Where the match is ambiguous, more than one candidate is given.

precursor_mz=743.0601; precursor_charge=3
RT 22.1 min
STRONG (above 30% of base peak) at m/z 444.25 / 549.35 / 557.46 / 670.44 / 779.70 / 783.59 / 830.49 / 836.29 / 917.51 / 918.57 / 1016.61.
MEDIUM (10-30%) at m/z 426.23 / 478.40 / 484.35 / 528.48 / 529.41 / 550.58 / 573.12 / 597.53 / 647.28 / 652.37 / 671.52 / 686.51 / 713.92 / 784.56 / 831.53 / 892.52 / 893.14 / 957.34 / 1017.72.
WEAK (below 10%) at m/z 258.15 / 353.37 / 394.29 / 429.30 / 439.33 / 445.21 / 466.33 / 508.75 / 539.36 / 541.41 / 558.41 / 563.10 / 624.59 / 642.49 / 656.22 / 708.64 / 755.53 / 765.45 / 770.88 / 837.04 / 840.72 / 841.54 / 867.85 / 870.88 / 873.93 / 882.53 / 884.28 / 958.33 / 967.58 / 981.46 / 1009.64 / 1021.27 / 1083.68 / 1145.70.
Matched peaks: y2-H2O (258.15), b4-H2O (426.23), b4 (444.25), b4 13C (445.21), y4 (478.40), b5-H2O (539.36), y5 (549.35), b5 (557.46), b5 13C (558.41), y11++ (573.12), b11-H2O++ (597.53), a6 (642.49), b6-H2O (652.37), b12++ (656.22), b6 (670.44), b6 13C (671.52), y6 (686.51), y14-H2O++ (713.92), a7 (755.53), b7-H2O (765.45), y15++ (779.70), b7 (783.59), b7 13C (784.56), y8 (830.49), y8 13C (831.53), y16++ (836.29), y17++ (892.52), y9 (917.51), y9 13C (918.57), y18++ (957.34), b19-H2O++ (967.58), y10 (1016.61), y10 13C (1017.72), y19++ (1021.27), b10 (1083.68)
Putative peptide: GEKELLIGNEKVSSGHATTTR - 99%
Mods: none
Error: -0.9 ppm
Intensity explained: 76%
Bonds covered: 13 of 20
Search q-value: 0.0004
Order not fixed by the main ion series: G1-E2, G8-E10, S14-G15, T18-R21

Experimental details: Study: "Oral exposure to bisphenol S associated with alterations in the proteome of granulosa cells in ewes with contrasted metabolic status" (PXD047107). Sample species: Ovis aries. The study examines how chronic oral bisphenol S exposure (0 or 50 µg/kg/day) affects the granulosa cell proteome of ewes on restricted or well-fed diets, in a 2x2 design with 4 pooled biological replicates per group. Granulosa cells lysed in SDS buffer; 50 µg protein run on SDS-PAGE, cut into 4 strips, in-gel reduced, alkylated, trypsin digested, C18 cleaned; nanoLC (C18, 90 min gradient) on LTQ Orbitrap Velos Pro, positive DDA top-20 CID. Experimental condition: strain: Ile-de-France; material: granulosa cells from preovulatory follicles; fraction: gel band 3. Protein digestion was performed with trypsin. The experiment used LTQ Orbitrap Velos as its mass spectrometer. MS2 resolution: low (0.5 m/z tolerance).